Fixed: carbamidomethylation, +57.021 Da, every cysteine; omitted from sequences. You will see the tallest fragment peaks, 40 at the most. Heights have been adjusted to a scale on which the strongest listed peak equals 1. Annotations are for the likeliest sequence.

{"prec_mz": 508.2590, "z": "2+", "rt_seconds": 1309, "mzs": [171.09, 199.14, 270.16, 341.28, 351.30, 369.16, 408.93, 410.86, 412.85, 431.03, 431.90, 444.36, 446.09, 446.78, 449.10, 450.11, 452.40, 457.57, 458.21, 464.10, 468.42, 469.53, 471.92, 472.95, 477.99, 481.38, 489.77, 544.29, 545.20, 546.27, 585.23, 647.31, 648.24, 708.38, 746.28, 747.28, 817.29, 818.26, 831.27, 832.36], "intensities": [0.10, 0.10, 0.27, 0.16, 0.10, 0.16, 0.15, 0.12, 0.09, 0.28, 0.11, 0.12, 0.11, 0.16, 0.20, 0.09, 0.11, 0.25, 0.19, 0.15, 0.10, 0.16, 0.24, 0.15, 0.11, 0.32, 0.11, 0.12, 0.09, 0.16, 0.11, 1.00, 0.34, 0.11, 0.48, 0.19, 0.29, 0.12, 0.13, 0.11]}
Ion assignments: 431.03 = y3; 546.27 = y4; 647.31 = y5; 746.28 = y6; 817.29 = y7; 199.14 = b2; 270.16 = b3; 369.16 = b4; 585.23 = b6; 351.30 = b4-H2O; 171.09 = a2; 431.90 = y3 isotope; 648.24 = y5 isotope; 747.28 = y6 isotope; 818.26 = y7 isotope
Rank 1: TPAVTDQQR (confidence 99%)
Modified residues: none; Monoisotopic mass: 1014.5094 Da; Mass error: -5.9 ppm; Intensity explained: 51%; Cleavages seen: 5 of 8; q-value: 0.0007; From protein: Outer membrane lipoprotein Blc (PP_4032, Q88FQ5); Location: 150-158; Organism: Pseudomonas putida; Measured neutral mass: 1014.503 Da; Order taken from the database: T1-P2, Q7-R9

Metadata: Organism of origin: Pseudomonas putida KT2440. Sample details: strain: KT2440; material: PHA granules; medium: M63 nitrogen-limited minimal medium with 15 mM sodium octanoate; time: 24 hours; extract: glycerol gradient granule isolation. The digesting enzyme was trypsin. Fragmentation by CID; spectra measured on LTQ Orbitrap Velos. Expect fragment mass errors of up to 0.5 m/z.